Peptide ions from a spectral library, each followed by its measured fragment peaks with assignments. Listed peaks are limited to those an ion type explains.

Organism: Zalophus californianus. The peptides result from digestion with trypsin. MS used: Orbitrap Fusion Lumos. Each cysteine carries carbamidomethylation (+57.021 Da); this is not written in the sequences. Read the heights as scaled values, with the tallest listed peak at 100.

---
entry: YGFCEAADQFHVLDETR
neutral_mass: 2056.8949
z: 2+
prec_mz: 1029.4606
peaks:
  869.451: 100  # y7+
  120.081: 91  # imm(F)
  633.323: 86  # y5+
  1330.642: 86  # y11+
  1401.683: 82  # y12+
  276.167: 78  # y2+
  405.211: 75  # y3+
  1144.579: 73  # y9+
  1259.606: 71  # y10+
  732.392: 66  # y6+
  1016.521: 60  # y8+
  361.119: 44  # int CEA
  290.081: 43  # int CE
  520.237: 40  # y4+
  175.119: 36  # y1+
  136.076: 33  # imm(Y)
  1127.553: 32  # y9-NH3+
  1530.730: 32  # y13+
  133.043: 31  # imm(C(cam))
  221.092: 25  # b2+
  368.162: 20  # b3+
  308.107: 18  # int FC
  1690.742: 16  # y14+
  1326.522: 15  # b11+
  845.878: 13  # y14++
  365.130: 12  # int GFC
  262.086: 12  # int CE-CO
  110.071: 11  # imm(H)
  701.344: 10  # y12++
  387.201: 9  # y3-H2O+
  1313.621: 9  # y11-NH3+
Match confidence: strong

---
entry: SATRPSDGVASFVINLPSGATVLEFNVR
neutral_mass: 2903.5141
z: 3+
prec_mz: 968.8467
peaks:
  1289.689: 100  # y12+
  120.081: 23  # imm(F)
  1176.571: 23  # b12+
  1011.490: 22  # b11-H2O+
  1275.637: 18  # b13+
  715.341: 15  # b7+
  1029.501: 14  # b11+
  777.429: 14  # y6+
  1192.637: 13  # y11+
  506.249: 12  # b11-H2O++
  977.546: 12  # y8+
  579.784: 11  # b12-H2O++
  1247.644: 11  # a13+
  535.302: 11  # y4+
  942.468: 11  # b10+
  1105.604: 10  # y10+
  871.432: 10  # b9+
  1148.575: 9  # a12+
  228.135: 8  # int IN
  1516.815: 8  # y14+
  876.498: 8  # y7+
  664.345: 7  # y5+
  515.255: 7  # b11++
  1502.765: 7  # b15+
  1272.675: 6  # y12-NH3+
  1271.679: 6  # y12-H2O+
  175.120: 6  # y1+
  471.738: 6  # b10++
  772.363: 6  # b8+
  1402.774: 5  # y13+
  808.430: 5  # b16++
  436.220: 5  # b9++
  1360.726: 5  # a14+
  1048.582: 5  # y9+
  416.227: 5  # b4+
  638.324: 5  # b13++
  313.152: 4  # int PSGA
  588.790: 4  # b12++
  1388.720: 4  # b14+
Match confidence: very strong

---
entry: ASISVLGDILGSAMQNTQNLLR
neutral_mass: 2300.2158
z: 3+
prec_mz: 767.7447
peaks:
  858.481: 100  # y7+
  986.539: 89  # y8+
  1332.681: 82  # y12+
  175.119: 59  # y1+
  1117.579: 56  # y9+
  744.437: 56  # y6+
  286.141: 51  # int LGD
  341.183: 44  # b4-H2O+
  254.150: 41  # b3-H2O+
  201.124: 41  # int SI
  969.512: 39  # y8-NH3+
  841.461: 37  # y7-NH3+
  1315.642: 36  # y12-NH3+
  229.119: 31  # int DI
  1188.627: 30  # y10+
  515.330: 29  # y4+
  288.204: 29  # y2+
  101.071: 28  # imm(Q)
  440.253: 27  # b5-H2O+
  1100.561: 27  # y9-NH3+
  104.053: 25  # imm(M)
  725.378: 23  # b8-H2O+
Match confidence: very strong